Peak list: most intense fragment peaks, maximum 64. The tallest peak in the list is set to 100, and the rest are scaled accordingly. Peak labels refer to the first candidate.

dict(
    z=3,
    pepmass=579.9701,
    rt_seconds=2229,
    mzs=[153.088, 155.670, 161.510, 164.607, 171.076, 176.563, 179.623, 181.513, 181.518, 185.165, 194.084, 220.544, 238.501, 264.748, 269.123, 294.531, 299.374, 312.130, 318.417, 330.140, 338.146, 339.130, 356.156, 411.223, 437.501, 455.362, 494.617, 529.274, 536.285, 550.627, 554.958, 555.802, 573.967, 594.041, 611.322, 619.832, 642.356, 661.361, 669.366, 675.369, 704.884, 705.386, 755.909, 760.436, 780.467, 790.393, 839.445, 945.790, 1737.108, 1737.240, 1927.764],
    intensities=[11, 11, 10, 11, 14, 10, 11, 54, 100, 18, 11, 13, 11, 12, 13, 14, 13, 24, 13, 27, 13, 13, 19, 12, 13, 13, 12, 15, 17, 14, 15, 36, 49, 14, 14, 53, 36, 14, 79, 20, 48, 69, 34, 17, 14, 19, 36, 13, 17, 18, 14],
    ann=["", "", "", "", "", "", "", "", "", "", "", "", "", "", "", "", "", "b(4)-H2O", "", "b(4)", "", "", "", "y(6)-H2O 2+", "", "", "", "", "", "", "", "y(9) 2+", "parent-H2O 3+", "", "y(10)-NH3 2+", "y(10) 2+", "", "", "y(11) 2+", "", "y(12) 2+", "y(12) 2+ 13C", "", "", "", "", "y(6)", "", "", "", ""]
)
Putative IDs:
1) GGNTAVQGTLFEIM[+15.9949]KR: good
Mods: oxidation on M14
Molecular formula: C74H124N22O24S
Calculated monoisotopic mass: 1736.8880 Da
Mass error: +0.3 ppm
Share of listed intensity explained: 38%
Protein match: MIR domain-containing protein (CHLRE_16g665450v5, A0A2K3CTW4)
Protein's organism: Chlamydomonas reinhardtii

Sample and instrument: The sample was taken from Chlamydomonas reinhardtii. Deciliated cilia cross-linked in situ with 1 mM DSSO, acetone precipitated, reduced, alkylated, digested with trypsin/LysC, C18 desalted, fractionated by Superdex 30 size exclusion chromatography; Orbitrap Eclipse LC-MS with FAIMS at several compensation voltages. Sample conditions: strain: CC-4422 (dhc1b-3, mt+); genotype: dhc1b-3 temperature-sensitive dynein-2 heavy chain mutant; material: cilia; treatment: 34 °C for 10 hours, in situ DSSO cross-linking; medium: Tris-acetate-phosphate (TAP); extract: DSSO cross-linked peptides, size exclusion chromatography fraction; fraction: SEC C4. The protease used was trypsin. For these measurements the instrument was Orbitrap Eclipse.